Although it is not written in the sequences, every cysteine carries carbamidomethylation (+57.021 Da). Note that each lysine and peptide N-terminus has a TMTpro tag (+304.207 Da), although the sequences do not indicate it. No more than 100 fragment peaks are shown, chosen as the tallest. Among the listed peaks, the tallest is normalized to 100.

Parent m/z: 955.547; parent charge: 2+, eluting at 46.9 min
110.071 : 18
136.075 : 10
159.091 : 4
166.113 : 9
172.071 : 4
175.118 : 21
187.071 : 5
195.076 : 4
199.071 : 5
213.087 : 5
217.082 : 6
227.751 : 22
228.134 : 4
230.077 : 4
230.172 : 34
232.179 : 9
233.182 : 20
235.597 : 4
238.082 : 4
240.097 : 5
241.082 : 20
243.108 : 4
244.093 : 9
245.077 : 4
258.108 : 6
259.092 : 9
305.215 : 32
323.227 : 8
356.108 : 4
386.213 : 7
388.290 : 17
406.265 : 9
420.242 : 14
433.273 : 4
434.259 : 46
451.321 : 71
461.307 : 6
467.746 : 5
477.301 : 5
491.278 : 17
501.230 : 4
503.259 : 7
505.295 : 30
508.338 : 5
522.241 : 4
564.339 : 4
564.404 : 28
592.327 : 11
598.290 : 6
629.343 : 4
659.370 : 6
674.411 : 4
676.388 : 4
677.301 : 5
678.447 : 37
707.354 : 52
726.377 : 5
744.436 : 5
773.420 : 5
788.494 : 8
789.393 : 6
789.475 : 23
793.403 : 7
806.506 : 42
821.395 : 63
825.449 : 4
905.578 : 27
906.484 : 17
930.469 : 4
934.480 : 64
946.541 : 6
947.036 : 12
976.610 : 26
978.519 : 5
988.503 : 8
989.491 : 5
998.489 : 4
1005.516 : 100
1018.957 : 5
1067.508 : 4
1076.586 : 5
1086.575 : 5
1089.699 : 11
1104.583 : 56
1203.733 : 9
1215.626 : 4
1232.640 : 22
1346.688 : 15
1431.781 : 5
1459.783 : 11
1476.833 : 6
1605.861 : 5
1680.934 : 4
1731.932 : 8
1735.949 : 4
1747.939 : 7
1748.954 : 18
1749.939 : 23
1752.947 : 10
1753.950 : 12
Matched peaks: {"1005.52": "b7", "451.32": "y1", "934.48": "b6", "821.40": "b5", "1104.58": "b8", "707.35": "b4", "434.26": "b1", "806.51": "y4", "678.45": "y3", "305.22": "cleaved tag", "505.30": "b2", "564.40": "y2", "905.58": "y5", "976.61": "y6", "789.48": "y4-NH3", "1232.64": "b9", "906.48": "a6", "1346.69": "b10", "947.04": "parent-NH3^2+", "592.33": "b3", "1089.70": "y7", "1459.78": "b11", "1203.73": "y8", "406.27": "a1", "788.49": "y4-H2O", "793.40": "a5", "1476.83": "y11", "946.54": "parent-H2O^2+", "1076.59": "a8", "477.30": "a2", "1431.78": "a11", "1086.58": "b8-H2O", "230.08": "internal-DN", "243.11": "internal-QN", "228.13": "internal-NL", "1215.63": "b9-NH3"}
Hits:
1) EASDNLAVQNLK	99%
Mods: only the fixed ones; Theoretical neutral mass: 1909.0766 Da; Bonds covered: 11 of 11; Protein match: eIF-2-alpha kinase GCN2 (EIF2AK4, Q9P2K8); Location: 1502-1513; Taxon: Homo sapiens; Neutral mass: 1909.079 Da; Residues the ladder does not order: none

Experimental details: Species: Homo sapiens. The sample: material: cells. Proteins were proteolysed with trypsin. Fragmentation was done with HCD.